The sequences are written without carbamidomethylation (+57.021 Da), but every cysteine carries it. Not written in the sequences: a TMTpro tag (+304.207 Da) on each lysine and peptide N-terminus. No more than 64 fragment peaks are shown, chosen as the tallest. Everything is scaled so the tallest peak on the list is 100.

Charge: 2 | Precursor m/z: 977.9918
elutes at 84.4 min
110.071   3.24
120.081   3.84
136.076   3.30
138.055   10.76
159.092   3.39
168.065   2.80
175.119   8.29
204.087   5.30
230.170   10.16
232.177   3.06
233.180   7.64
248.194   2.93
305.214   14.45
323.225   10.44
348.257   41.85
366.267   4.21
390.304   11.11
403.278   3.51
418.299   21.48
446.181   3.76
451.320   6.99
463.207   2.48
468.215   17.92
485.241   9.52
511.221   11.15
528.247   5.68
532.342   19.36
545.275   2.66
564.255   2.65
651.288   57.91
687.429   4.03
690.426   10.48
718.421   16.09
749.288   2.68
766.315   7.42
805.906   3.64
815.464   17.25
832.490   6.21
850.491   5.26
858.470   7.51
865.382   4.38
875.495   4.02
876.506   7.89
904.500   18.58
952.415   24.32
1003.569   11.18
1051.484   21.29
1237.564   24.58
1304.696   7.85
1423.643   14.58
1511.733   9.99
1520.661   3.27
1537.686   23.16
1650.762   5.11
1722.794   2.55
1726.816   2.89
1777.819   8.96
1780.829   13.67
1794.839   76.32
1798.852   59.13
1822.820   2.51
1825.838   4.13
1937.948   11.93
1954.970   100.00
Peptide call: LNWWVSVDSTCQR [99%]
PTMs: only the fixed ones
Elemental formula: C80[13C]7H132N22[15N]2O25S
Monoisotopic mass: 1953.9692 Da
Bond coverage: 11 of 12
From protein: ubiquitinyl hydrolase 1 (Otud7b, A0A0G2K5N0)
Taxon: Rattus norvegicus
Neutral mass: 1953.969 Da
Explained peaks:
110.071   3.24 ?
120.081   3.84 ?
136.076   3.30 ?
138.055   10.76 ?
159.092   3.39 W immonium
168.065   2.80 ?
175.119   8.29 y1
204.087   5.30 ?
230.170   10.16 ?
232.177   3.06 ?
233.180   7.64 ?
248.194   2.93 ?
305.214   14.45 cleaved tag
323.225   10.44 ?
348.257   41.85 ?
366.267   4.21 ?
390.304   11.11 a1
403.278   3.51 ?
418.299   21.48 b1
446.181   3.76 y3-NH3
451.320   6.99 ?
463.207   2.48 y3
468.215   17.92 ?
485.241   9.52 ?
511.221   11.15 ?
528.247   5.68 ?
532.342   19.36 b2
545.275   2.66 ?
564.255   2.65 y4
651.288   57.91 y5
687.429   4.03 ?
690.426   10.48 a3
718.421   16.09 b3
749.288   2.68 y6-NH3
766.315   7.42 y6
805.906   3.64 ?
815.464   17.25 ?
832.490   6.21 ?
850.491   5.26 ?
858.470   7.51 ?
865.382   4.38 y7
875.495   4.02 ?
876.506   7.89 a4
904.500   18.58 b4
952.415   24.32 y8
1003.569   11.18 b5
1051.484   21.29 y9
1237.564   24.58 y10
1304.696   7.85 b8
1423.643   14.58 y11
1511.733   9.99 ?
1520.661   3.27 y12-NH3
1537.686   23.16 y12
1650.762   5.11 ?
1722.794   2.55 ?
1726.816   2.89 ?
1777.819   8.96 ?
1780.829   13.67 ?
1794.839   76.32 ?
1798.852   59.13 ?
1822.820   2.51 ?
1825.838   4.13 ?
1937.948   11.93 ?
1954.970   100.00 parent

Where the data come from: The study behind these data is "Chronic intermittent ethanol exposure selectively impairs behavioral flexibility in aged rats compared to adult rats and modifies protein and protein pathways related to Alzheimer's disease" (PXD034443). organism=Rattus norvegicus. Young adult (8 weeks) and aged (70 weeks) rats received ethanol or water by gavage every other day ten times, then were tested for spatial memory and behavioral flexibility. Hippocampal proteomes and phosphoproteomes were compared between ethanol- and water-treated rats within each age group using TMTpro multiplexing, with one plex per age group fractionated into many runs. The sample: material: hippocampus; time: aged (70 weeks old at start); tmt mix: ethanol gavage and water gavage rats; fraction: 5. Peptides were produced with trypsin as the protease. Tandem mass spectra were obtained on Q Exactive HF.